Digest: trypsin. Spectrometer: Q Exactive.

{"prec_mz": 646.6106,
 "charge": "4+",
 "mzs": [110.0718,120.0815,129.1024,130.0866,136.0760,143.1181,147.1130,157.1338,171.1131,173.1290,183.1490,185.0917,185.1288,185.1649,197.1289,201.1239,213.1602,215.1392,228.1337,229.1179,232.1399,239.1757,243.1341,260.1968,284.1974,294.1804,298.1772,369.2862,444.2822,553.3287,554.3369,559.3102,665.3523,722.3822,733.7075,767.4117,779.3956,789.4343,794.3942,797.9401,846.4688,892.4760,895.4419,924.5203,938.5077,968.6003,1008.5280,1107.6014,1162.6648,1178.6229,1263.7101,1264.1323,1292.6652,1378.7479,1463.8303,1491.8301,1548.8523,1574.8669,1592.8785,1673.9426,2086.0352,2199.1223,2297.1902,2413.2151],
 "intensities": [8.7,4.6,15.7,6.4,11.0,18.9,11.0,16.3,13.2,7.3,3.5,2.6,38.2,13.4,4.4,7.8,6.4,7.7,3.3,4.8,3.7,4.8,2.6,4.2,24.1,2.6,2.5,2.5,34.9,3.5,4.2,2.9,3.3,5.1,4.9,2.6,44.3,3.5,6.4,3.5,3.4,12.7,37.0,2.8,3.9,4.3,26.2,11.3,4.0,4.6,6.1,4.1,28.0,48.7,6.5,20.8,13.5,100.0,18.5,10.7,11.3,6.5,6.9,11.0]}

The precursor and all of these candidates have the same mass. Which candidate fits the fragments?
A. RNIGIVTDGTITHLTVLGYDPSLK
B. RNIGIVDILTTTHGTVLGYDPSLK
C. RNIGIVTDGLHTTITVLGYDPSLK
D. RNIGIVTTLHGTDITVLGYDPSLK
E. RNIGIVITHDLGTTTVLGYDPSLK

Option D: RNIGIVTTLHGTDITVLGYDPSLK. How many b and y ions match? 12 for A, 11 for B, 12 for C, 15 for D and 11 for E.

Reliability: 0.99
Annotated peaks: [(147.11, "y1"), (260.20, "y2"), (444.28, "y4"), (559.31, "y5"), (779.40, "y7"), (892.48, "y8"), (554.34, "b5"), (968.60, "b9"), (553.33, "b10++"), (1162.66, "b11"), (1263.71, "b12"), (1378.75, "b13"), (1491.83, "b14"), (1592.88, "b15"), (846.47, "b16++"), (129.10, "y1-H2O"), (130.09, "y1-NH3"), (1574.87, "b15-H2O"), (1673.94, "b16-H2O"), (1463.83, "a14"), (143.12, "int(IG-CO)"), (171.11, "int(IG)"), (173.13, "int(VT-CO)"), (185.09, "int(PS)"), (185.16, "int(IV-CO)"), (197.13, "int(TL-H2O)"), (201.12, "int(VT)"), (213.16, "int(IV)"), (215.14, "int(TL)"), (228.13, "int(NI)"), (229.12, "int(DI)"), (284.20, "int(IGI)"), (298.18, "int(PSL)"), (110.07, "immonium H"), (136.08, "immonium Y")]